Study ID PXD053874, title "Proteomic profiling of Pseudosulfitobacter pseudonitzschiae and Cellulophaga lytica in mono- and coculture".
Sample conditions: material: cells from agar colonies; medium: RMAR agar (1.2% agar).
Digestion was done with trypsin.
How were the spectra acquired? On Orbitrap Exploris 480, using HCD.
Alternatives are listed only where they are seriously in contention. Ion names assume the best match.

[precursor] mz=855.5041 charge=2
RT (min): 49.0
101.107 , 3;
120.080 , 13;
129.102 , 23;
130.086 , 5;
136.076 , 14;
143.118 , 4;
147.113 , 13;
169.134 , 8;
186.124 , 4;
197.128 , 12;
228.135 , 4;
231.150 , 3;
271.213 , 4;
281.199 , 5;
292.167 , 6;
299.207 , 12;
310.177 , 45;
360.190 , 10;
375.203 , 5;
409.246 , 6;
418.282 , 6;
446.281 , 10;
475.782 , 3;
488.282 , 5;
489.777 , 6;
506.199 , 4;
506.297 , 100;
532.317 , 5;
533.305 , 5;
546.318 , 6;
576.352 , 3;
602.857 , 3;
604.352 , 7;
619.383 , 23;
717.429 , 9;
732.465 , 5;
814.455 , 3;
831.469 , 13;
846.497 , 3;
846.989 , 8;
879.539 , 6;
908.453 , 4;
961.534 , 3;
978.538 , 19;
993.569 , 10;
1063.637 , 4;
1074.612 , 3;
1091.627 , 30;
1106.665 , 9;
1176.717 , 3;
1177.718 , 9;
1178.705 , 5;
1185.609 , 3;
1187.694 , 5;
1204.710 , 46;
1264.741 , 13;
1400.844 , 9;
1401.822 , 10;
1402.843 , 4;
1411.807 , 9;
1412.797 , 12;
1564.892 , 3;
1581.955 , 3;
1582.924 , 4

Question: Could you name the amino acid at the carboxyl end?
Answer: K, that is, lysine.

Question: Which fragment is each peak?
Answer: {"506.30": "y4", "1204.71": "b11", "310.18": "y2", "1091.63": "b10", "619.38": "y5", "129.10": "y1-H2O", "978.54": "b9", "136.08": "imm. Y", "147.11": "y1", "1264.74": "y11", "831.47": "b8", "120.08": "imm. F", "197.13": "PV internal", "299.21": "b3", "360.19": "PVY internal", "446.28": "b4", "993.57": "y8", "1106.67": "y9", "1411.81": "y12", "1177.72": "y10", "717.43": "b7", "1400.84": "b13", "846.99": "precursor-NH3++", "169.13": "PV-CO internal", "604.35": "b6", "546.32": "b10++", "292.17": "y2-H2O", "418.28": "a4", "489.78": "b9++", "879.54": "y7", "409.25": "y3", "130.09": "y1-NH3", "375.20": "LNF internal", "1187.69": "b11-NH3", "533.31": "b5", "732.47": "y6", "281.20": "b3-H2O", "271.21": "a3", "228.14": "LN internal", "1063.64": "a10", "186.12": "b2", "1074.61": "b10-NH3", "846.50": "precursor-H2O++", "814.46": "b8-NH3", "1564.89": "y14-NH3", "1176.72": "a11", "576.35": "a6", "101.11": "a1", "602.86": "b11++"}

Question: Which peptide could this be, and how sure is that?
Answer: KGIFSALNFILPVYK
Confidence in the match: 0.99

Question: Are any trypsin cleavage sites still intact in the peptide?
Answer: 1 altogether: after K1.

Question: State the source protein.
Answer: Phosphoenolpyruvate carboxykinase (ATP) (pckA, F0RDJ9, Cellulophaga lytica), residues 201 to 215.

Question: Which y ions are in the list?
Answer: y1, y2, y3, y4, y5, y6, y7, y8, y9, y10, y11 and y12.

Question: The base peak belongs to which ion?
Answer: m/z 506.297 is labelled y4, which refers to the last 4 residues (PVYK), charge 1+.